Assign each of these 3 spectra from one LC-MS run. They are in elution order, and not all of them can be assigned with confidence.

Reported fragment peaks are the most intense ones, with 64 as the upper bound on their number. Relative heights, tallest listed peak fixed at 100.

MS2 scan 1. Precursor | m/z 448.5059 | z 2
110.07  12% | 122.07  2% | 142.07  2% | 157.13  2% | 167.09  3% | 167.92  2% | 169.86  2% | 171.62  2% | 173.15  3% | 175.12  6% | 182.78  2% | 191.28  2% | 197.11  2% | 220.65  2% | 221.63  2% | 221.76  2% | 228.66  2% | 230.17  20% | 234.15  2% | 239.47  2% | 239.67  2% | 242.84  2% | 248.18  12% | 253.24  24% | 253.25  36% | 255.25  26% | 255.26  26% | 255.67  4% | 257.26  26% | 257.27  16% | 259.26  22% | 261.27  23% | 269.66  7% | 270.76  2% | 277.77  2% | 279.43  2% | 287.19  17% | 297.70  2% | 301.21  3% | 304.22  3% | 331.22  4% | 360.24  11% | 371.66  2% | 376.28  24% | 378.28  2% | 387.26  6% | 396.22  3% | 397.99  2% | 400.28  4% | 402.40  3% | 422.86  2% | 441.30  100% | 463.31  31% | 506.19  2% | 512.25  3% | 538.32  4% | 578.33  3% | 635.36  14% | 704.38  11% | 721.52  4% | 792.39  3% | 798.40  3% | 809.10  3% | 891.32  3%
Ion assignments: none made
Peptide: not identified

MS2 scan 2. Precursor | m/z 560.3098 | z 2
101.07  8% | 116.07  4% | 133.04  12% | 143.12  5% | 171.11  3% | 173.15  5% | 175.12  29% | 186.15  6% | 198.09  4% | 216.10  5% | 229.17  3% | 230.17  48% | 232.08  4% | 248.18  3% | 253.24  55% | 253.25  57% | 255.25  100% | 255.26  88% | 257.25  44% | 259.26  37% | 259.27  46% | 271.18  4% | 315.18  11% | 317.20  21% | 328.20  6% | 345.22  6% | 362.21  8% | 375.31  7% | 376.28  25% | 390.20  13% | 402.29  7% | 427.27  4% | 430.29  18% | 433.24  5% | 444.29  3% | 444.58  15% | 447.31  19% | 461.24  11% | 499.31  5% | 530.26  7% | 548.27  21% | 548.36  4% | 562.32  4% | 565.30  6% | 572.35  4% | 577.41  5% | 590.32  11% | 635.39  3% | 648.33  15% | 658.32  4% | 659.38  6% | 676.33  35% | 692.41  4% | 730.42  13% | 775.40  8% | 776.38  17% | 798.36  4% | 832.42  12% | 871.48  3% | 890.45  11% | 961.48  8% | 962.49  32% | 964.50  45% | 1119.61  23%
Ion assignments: C(cam) immonium 133.04, y1 175.12, tag ion 230.17, y2-NH3 271.18, y3-NH3 328.20, y3 345.22, a1 362.21, b1 390.20, a3 562.32, b3 590.32, y7 730.42, b5 775.40, b6 832.42, p 1119.61
Peptide: [TMT6plex]-C[Carbamidomethyl]VTANGLR, probability 0.65

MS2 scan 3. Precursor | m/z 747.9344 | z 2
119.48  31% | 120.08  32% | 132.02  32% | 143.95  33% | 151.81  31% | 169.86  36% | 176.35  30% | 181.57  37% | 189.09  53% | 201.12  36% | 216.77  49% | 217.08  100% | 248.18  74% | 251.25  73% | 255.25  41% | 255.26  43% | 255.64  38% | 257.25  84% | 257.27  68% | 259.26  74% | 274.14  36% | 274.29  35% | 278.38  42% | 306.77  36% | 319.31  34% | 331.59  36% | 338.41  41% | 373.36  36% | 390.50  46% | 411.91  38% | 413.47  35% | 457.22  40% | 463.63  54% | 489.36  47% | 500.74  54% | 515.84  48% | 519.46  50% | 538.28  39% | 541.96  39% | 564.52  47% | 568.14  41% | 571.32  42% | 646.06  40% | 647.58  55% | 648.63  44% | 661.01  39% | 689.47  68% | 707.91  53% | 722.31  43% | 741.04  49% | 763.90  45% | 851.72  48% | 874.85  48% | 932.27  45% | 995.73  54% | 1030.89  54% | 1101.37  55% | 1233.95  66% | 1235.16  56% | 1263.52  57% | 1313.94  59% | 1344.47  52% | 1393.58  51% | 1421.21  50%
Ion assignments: none made
Peptide: no reliable match

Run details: Organism of origin: Mytilus galloprovincialis. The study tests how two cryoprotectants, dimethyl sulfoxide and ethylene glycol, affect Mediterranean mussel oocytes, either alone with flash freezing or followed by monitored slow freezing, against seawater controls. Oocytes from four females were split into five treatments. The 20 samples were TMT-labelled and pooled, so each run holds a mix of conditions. Recorded for this sample: material: oocytes; multiplexed conditions: seawater control, DMSO 1.5 M, ethylene glycol 1.5 M, each cryoprotectant with flash freezing or monitored slow freezing; fraction: 4. The protease used was trypsin. The instrument used was LTQ Orbitrap Elite.